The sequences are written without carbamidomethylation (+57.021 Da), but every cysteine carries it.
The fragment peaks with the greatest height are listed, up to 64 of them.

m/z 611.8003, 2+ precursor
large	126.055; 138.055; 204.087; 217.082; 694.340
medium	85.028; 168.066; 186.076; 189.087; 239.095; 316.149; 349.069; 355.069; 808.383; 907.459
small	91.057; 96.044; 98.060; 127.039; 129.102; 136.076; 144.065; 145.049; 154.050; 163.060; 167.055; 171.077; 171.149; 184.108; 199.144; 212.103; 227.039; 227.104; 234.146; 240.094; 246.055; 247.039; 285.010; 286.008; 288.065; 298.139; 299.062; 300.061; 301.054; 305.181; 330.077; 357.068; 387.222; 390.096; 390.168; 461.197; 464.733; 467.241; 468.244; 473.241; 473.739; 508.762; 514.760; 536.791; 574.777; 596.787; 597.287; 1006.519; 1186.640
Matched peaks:
234.146  y2 +SK
305.181  y3 +A
468.244  y4 +Y
597.287  y5 +E
694.340  y6 +P
808.383  y7 +N
907.459  y8 +V
1006.519  y9 +V
217.082  b2 +SE
316.149  b3 +V
129.102  y1-18
298.139  b3-18
189.087  a2
390.168  internal PEY
136.076  Imm-Y
Assignment: SEVVNPEYASK
Assignment confidence: near certain
Monoisotopic mass: 1221.5877 Da
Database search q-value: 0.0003
Measured neutral mass: 1221.586 Da
Residues whose order the peaks leave open: S1-E2, S10-K11

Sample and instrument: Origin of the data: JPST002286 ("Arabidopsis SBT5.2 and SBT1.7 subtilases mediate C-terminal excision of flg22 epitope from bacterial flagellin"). Proteins were digested with trypsin. Recorded with HCD fragmentation (instrument: Q Exactive).